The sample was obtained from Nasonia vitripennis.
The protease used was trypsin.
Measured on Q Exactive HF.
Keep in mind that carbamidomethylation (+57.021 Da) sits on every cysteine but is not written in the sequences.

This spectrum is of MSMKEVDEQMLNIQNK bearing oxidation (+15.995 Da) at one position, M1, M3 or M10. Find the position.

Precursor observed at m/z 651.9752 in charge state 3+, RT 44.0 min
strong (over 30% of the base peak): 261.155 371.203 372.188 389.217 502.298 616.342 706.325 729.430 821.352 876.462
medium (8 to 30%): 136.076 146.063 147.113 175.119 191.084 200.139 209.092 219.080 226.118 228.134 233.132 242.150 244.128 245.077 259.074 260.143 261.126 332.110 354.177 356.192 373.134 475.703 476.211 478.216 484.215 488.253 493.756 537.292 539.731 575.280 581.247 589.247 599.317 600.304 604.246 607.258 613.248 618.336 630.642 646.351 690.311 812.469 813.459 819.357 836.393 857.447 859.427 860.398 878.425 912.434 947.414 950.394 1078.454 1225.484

b6 at 706.325, b7 at 821.352 and y7 at 876.462 can be explained by M10 but not by M3. b6 at 706.325, b7 at 821.352 and y7 at 876.462 will fit M10 but will not fit M1. MSMKEVDEQM[+15.9949]LNIQNK, with M10 as the site.

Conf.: 99%
Peak identities: 147.113: y1, 261.155: y2, 389.217: y3, 502.298: y4, 616.342: y5, 729.430: y6, 876.462: y7, 219.080: b2, 478.216: b4, 607.258: b5, 706.325: b6, 821.352: b7, 950.394: b8, 475.703: b8(2+), 1078.454: b9, 539.731: b9(2+), 1225.484: b10, 613.248: b10(2+), 244.128: y2-NH3, 371.203: y3-H2O, 372.188: y3-NH3, 599.317: y5-NH3, 859.427: y7-NH3, 332.110: b3-H2O, 589.247: b5-H2O, 604.246: b10-H2O(2+), 191.084: a2, 630.642: precursor-CH4SO(3+), 200.139: int LN-CO, 228.134: int LN, 233.132: int M[+15.9949]L-CO, 242.150: int IQ, 245.077: int DE, 260.143: int MK, 261.126: int M[+15.9949]L, 356.192: int NIQ, 373.134: int DEQ, 488.253: int MKEV